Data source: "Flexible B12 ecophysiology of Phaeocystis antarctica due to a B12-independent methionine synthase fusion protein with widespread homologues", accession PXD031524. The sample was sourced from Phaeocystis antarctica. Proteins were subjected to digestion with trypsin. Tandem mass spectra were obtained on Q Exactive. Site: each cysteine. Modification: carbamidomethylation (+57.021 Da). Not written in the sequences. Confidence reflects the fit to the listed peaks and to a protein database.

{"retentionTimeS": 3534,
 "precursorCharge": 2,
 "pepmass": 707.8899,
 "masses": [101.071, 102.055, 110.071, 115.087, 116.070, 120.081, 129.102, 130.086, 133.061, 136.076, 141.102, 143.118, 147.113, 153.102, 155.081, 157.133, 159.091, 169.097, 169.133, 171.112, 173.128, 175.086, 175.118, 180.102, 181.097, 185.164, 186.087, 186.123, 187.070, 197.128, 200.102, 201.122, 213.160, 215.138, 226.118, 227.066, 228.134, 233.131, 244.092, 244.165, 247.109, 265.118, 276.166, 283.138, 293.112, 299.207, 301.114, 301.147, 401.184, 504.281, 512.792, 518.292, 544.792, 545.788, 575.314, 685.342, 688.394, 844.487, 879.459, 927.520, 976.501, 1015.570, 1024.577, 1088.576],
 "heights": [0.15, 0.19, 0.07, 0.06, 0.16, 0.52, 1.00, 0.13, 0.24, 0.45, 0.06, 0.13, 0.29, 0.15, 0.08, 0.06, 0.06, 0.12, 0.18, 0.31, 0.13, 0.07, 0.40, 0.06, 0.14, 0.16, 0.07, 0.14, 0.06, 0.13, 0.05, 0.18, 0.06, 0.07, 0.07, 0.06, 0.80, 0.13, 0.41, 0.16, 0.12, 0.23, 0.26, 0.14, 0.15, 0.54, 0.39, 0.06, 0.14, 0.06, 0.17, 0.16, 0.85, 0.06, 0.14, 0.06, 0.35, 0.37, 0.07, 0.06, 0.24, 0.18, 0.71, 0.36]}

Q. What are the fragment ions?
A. 544.792 (y10^2); 228.134 (b3); 1024.577 (y10-64); 175.118 (y1); 844.487 (y8); 1088.576 (y10); 688.394 (y6); 171.112 (b2); 276.166 (y2); 102.055 (immonium E); 512.792 (y10-64^2); 153.102 (b2-18); 575.314 (y5); 401.184 (int. GVPM[+15.9949]); 143.118 (a2); 504.281 (y4); 927.520 (y9-64)

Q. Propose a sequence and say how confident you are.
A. LGGVPM[+15.9949]GVIAVETR
Confidence: high

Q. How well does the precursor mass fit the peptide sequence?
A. The m/z should be 707.8898 in theory, so the error is +0.2 ppm.

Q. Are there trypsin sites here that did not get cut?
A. No missed sites.

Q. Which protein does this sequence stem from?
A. Acetyl-CoA carboxylase (PANT1444_LOCUS14218, A0A7S0HNJ0), residues 1880 to 1893; the same sequence is also encoded elsewhere (other genes: 1).

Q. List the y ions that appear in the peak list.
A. y1, y2, y4, y5, y6, y8 and y10.